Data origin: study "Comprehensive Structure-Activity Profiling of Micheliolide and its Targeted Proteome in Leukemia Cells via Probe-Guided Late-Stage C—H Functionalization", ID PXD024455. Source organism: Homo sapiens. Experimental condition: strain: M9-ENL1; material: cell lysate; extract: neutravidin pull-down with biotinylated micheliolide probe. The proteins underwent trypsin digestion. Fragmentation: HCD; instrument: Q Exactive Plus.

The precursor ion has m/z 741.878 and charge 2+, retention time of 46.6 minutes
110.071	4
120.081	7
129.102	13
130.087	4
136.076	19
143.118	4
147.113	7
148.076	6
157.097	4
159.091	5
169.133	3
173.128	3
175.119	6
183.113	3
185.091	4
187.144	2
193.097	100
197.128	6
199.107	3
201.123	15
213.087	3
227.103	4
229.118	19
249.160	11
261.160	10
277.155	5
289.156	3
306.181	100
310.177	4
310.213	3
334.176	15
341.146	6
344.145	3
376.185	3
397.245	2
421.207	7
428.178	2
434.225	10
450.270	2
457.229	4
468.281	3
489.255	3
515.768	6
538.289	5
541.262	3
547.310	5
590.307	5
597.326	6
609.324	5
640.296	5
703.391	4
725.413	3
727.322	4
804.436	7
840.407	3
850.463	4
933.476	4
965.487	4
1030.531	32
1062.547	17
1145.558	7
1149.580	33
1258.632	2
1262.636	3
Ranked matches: unassigned
Observed mass: 1481.741 Da